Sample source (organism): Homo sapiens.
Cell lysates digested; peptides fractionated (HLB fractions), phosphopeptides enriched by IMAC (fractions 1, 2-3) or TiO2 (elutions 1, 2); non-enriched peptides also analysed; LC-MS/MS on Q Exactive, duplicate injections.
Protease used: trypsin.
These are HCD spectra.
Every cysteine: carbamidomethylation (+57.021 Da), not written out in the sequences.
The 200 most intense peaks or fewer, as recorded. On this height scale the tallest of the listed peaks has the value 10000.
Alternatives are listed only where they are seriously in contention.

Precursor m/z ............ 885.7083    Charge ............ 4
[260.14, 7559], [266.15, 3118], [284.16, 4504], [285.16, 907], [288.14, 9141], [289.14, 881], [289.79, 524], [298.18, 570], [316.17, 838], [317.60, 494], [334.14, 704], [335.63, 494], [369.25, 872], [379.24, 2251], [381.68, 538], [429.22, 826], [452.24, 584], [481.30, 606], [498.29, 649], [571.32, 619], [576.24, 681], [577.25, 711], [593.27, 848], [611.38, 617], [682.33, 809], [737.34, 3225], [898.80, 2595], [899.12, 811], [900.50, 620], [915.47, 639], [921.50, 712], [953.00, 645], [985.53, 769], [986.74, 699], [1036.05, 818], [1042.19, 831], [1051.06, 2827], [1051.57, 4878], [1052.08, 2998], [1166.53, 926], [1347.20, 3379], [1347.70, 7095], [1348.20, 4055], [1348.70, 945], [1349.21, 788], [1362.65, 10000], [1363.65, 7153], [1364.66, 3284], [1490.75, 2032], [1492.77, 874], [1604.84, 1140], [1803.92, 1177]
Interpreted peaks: y6 737.34, y10 1166.53, y12 1362.65, y13 1490.75, y17 2+ 953.00, y19 2+ 1051.06, y24 2+ 1347.20, b2 288.14, a2 260.14, internal PVS-H2O 266.15, internal PVS 284.16, internal SIP 298.18, internal PAF 316.17, internal PAFYN 593.27, internal PVTSLL 611.38, b2 13C 289.14, y19 2+ 13C 1051.57, y19 2+ 13C2 1052.08, y24 2+ 13C 1347.70, y24 2+ 13C2 1348.20, y24 2+ 13C3 1348.70, y12 13C 1363.65, y12 13C2 1364.66
Best match: TWYPVSIPAFYNPVTSLLKPVGEKDTWSGMR (good)
Formula: C166H247N39O45S
Source protein: Ribosome biogenesis protein BMS1 homolog (BMS1, Q14692)
Species: Homo sapiens
Stretches of unproven order: T1-W2, Y3-I7, P8-N12, P13-V14, T15-L18, P20-V21, G22-D25, T26-R31